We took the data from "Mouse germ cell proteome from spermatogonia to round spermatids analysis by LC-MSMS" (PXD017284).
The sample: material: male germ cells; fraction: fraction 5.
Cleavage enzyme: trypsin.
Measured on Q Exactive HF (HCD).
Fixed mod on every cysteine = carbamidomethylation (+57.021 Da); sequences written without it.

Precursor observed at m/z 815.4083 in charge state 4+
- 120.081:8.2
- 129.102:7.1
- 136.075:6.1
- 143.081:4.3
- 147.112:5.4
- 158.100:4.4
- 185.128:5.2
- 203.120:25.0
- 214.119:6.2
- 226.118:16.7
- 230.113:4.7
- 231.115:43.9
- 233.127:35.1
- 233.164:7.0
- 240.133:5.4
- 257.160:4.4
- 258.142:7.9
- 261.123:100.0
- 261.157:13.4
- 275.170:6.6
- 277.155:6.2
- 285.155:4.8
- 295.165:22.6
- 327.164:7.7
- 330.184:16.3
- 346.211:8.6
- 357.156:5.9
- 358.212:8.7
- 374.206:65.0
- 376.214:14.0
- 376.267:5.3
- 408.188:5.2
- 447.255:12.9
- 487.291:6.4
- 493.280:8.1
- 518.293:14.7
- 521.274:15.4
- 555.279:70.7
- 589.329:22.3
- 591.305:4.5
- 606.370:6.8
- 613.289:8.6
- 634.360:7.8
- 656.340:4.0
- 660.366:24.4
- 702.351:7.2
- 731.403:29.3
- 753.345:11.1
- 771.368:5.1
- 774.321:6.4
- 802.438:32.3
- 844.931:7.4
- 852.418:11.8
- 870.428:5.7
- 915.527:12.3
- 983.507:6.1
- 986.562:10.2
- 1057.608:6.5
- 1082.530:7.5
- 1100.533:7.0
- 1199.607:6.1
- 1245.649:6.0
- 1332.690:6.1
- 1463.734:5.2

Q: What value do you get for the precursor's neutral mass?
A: The m/z less the proton mass (1.00728), all multiplied by 4, is 3257.604 Da.

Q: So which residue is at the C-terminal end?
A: Residue: lysine (K).

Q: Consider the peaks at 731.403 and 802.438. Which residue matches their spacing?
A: Peak-to-peak difference 71.035; matches alanine (A), residue mass 71.037.

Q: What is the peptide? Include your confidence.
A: MVVPTQSAQGTVIGSNPQMSGMAALAAAAAATQK
Reliability: high

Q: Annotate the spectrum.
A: 231.115: b2 | 802.438: y9 | 731.403: y8 | 203.120: a2 | 660.366: y7 | 295.165: y6^2 | 589.329: y6 | 226.118: int PQ | 330.184: b3 | 518.293: y5 | 376.214: y3 | 447.255: y4 | 915.527: y10 | 986.562: y11 | 358.212: y3-H2O | 613.289: int PTQSAQ | 258.142: y2-NH3 | 327.164: int PTQ | 1082.530: b11-H2O | 844.931: y18^2 | 129.102: y1-H2O | 1100.533: b11 | 275.170: y2 | 1057.608: y12 | 214.119: int AAA | 1199.607: b12 | 1332.690: y15 | 1245.649: y14 | 357.156: int PQM | 147.112: y1 | 1463.734: y16 | 185.128: int AL | 285.155: int AAAA | 230.113: int TQ | 257.160: y2-H2O | 143.081: int AA | 656.340: b6

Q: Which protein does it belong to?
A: Host cell factor 1 (Hcfc1, Q61191), residues 525 to 558.

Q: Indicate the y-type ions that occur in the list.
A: y1, y2, y3, y4, y5, y6, y7, y8, y9, y10, y11, y12, y14, y15, y16 and y18.